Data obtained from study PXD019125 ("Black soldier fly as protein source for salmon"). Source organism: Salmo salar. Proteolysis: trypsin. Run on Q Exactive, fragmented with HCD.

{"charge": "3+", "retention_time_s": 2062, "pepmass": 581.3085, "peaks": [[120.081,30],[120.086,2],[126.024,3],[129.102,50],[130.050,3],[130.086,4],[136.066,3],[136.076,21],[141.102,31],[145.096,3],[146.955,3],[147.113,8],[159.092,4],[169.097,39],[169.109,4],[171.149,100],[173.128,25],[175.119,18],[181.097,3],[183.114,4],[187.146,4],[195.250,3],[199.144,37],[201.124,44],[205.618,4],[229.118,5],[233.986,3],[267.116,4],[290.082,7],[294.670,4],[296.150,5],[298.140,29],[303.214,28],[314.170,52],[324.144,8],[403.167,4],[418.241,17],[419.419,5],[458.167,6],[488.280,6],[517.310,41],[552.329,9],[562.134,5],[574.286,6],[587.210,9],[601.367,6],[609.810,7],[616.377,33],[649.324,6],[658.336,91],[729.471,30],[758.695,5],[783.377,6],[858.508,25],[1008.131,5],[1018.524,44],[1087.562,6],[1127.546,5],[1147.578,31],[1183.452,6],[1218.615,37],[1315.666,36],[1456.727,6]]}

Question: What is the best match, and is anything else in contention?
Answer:
  VVDLPAEC[+57.0215]ELVVDRK 99%

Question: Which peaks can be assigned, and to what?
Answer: y1-H2O 129.102 | y1-NH3 130.086 | internal PA-CO 141.102 | y1 147.113 | internal PA 169.097 | a2 171.149 | b2 199.144 | internal DL-CO 201.124 | internal DL 229.118 | internal EC[+57.0215] 290.082 | internal PAE 298.140 | y2 303.214 | b3 314.170 | internal C[+57.0215]EL 403.167 | y3 418.241 | internal PAEC[+57.0215] 458.167 | y4 517.310 | internal PAEC[+57.0215]E 587.210 | y10 2+ 609.810 | y5 616.377 | y11 2+ 658.336 | y7 858.508 | y9 1147.578 | y10 1218.615 | y11 1315.666

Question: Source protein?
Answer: Beta-microseminoprotein isoform X1 (msmb, A0ABM3E494), residues 91 to 105.